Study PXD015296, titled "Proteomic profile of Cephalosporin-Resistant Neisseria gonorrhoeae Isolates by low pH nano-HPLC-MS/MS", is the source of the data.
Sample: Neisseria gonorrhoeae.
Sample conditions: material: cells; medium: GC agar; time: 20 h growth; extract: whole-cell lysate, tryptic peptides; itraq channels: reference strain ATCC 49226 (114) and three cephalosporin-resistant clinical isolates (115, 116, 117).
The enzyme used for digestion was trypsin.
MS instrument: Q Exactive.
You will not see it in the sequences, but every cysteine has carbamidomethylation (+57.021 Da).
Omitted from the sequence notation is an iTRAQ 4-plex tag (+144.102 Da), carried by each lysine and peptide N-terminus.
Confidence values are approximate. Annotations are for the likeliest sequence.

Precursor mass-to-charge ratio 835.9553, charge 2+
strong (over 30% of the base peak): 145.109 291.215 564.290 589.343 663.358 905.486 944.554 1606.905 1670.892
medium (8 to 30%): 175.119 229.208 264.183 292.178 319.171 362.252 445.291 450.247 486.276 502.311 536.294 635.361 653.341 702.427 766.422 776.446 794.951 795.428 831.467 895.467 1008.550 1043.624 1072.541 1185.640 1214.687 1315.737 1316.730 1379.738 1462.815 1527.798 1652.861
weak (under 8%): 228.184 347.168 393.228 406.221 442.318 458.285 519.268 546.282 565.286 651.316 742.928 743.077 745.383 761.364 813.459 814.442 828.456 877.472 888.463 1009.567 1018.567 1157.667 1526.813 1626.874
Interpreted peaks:
291.215,y1 +K
362.252,y2 +A
653.341,y5 +SGM(ox)
766.422,y6 +I
895.467,y7 +E
1008.550,y8 +L
1379.738,y12
292.178,b1 +F
393.228,b2 +T
450.247,b3 +G
564.290,b4 +N
663.358,b5 +V
776.446,b6 +L
905.486,b7 +E
1018.567,b8 +I
445.291,y3-CH4SO
502.311,y4-CH4SO
589.343,y5-CH4SO
702.427,y6-CH4SO
831.467,y7-CH4SO
944.554,y8-CH4SO
1043.624,y9-CH4SO
1157.667,y10-CH4SO
1214.687,y11-CH4SO
1315.737,y12-CH4SO
546.282,b4-H2O
888.463,b7-NH3
264.183,a1
536.294,a4
635.361,a5
145.109,intact tag
1316.730,y12-CH4SO M+1
Sequences that fit:
- FTGNVLEISGM(ox)AK: 0.99
Modifications: oxidation on M11
Elemental formula: C68[13C]6H123N17[15N]2O22S
Theoretical neutral mass: 1669.8953 Da
Precursor mass error: +0.5 ppm
Cleavages seen: 10 of 12
Observed mass: 1669.896 Da